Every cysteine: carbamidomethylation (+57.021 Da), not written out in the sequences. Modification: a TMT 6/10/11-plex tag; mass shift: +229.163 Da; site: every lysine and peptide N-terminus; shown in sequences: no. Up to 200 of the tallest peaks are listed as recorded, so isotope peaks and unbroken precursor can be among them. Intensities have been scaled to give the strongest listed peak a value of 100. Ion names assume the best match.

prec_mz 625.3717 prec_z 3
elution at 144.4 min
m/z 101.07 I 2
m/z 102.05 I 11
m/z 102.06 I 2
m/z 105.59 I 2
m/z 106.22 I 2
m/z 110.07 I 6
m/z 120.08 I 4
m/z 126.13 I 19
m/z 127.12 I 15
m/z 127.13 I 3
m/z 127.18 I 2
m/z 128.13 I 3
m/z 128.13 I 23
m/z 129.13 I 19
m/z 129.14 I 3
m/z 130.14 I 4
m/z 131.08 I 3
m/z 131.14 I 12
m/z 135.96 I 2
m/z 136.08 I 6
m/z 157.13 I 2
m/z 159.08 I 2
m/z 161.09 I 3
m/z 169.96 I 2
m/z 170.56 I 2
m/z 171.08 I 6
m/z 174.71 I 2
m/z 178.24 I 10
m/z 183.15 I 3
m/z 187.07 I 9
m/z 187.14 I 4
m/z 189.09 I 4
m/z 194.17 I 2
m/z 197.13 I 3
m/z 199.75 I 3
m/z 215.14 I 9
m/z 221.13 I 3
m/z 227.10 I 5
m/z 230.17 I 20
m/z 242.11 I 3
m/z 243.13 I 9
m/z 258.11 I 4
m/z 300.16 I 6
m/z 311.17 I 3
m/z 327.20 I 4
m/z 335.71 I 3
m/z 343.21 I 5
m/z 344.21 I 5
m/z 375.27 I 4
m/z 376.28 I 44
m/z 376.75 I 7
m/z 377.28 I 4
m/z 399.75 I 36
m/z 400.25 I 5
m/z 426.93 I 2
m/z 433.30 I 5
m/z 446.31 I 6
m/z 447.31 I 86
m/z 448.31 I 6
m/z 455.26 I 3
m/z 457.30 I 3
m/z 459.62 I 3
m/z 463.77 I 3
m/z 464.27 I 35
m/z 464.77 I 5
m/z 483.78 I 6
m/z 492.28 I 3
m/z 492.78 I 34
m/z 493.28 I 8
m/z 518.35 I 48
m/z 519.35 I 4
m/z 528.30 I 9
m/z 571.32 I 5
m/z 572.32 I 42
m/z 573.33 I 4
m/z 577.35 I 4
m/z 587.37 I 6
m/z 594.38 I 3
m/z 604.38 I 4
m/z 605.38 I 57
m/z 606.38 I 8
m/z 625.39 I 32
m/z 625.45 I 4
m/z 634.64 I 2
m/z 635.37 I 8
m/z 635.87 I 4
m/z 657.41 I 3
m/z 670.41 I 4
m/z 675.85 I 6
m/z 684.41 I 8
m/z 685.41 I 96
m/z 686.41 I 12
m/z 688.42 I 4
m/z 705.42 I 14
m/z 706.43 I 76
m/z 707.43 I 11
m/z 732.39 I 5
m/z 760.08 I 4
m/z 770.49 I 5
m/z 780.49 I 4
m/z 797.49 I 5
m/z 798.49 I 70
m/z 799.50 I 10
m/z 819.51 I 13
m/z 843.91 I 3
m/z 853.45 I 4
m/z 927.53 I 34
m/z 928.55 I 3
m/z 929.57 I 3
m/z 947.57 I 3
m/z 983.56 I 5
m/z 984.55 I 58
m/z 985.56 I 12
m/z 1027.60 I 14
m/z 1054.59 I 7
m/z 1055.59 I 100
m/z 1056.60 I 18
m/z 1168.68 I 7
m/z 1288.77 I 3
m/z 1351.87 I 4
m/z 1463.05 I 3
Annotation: 376.28 y1 +K | 447.31 y2 +A | 518.35 y3 +A | 605.38 y4 +S | 706.43 y5 +T | 819.51 y6 +I | 947.57 y8 +GA | 344.21 b1 +N | 457.30 b2 +L | 572.32 b3 +D | 685.41 b4 +L | 798.49 b5 +L | 927.53 b6 +E | 984.55 b7 +G | 1055.59 b8 +A | 1168.68 b9 +I | 587.37 y4-H2O | 688.42 y5-H2O | 780.49 b5-H2O | 657.41 a4 | 770.49 a5 | 1027.60 a8 | 131.08 internal-SA-CO | 159.08 internal-SA | 161.09 internal-TS-CO | 171.08 internal-TS-H2O | 187.07 internal-EG | 187.14 internal-IT-CO | 189.09 internal-TS | 197.13 internal-IT-H2O | 215.14 internal-IT | 243.13 internal-LE | 258.11 internal-EGA | 300.16 internal-LEG | 102.05 immonium E | 230.17 cleaved tag | 126.13 tag reporter | 127.12 tag reporter | 127.13 tag reporter | 128.13 tag reporter | 128.13 tag reporter | 129.13 tag reporter | 129.14 tag reporter | 130.14 tag reporter | 131.14 tag reporter | 377.28 y1 isotope | 448.31 y2 isotope | 519.35 y3 isotope | 573.33 b3 isotope | 606.38 y4 isotope | 686.41 b4 isotope | 707.43 y5 isotope | 799.50 b5 isotope | 985.56 b7 isotope | 1056.60 b8 isotope
Peptide call: NLDLLEGAITSAAK
Confidence: 0.99
Mods: only the fixed ones; Mass error: +0.3 ppm; Explained intensity: 73%; Bonds covered: 13 of 13; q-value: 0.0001; Protein: Pantetheinase (VNN1, A0ABI7XA64); Order not shown by the fragments: none

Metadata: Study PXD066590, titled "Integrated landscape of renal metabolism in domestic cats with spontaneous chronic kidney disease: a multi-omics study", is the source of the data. Source species: Felis catus. The sample: material: kidney medulla. Proteins were proteolysed with trypsin. MS used: Orbitrap Fusion Lumos.